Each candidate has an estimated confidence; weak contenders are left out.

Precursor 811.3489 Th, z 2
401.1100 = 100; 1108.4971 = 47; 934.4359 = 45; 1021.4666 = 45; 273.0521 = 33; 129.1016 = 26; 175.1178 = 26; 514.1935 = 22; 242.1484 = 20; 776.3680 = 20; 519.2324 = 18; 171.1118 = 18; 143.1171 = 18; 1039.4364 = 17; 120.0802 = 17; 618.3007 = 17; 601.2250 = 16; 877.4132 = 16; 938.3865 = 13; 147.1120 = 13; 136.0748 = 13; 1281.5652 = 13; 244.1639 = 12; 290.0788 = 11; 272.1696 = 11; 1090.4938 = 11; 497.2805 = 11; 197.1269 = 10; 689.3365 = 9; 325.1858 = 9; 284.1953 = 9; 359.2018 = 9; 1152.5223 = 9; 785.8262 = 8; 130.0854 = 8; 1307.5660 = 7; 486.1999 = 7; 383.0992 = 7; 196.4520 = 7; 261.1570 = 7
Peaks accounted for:
175.1178  y1
272.1696  y2
359.2018  y3
519.2324  y4
618.3007  y5
689.3365  y6
776.3680  y7
877.4132  y8
934.4359  y9
1021.4666  y10
1108.4971  y11
273.0521  b2
401.1100  b3
514.1935  b4
601.2250  b5
1090.4938  y11-H2O
383.0992  b3-H2O
486.1999  a4
143.1171  int(AV-CO)
171.1118  int(AV)
242.1484  int(QL)
Leading candidate: C(+39.99)EQLSSGTSAVC(+57.02)SPR
How sure: 75%

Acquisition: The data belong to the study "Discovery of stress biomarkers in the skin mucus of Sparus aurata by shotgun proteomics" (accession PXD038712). The sample was taken from Sparus aurata. Recorded for this sample: material: skin mucus; treatment: hypoxia. For digestion, trypsin was used. These spectra were measured on Q Exactive.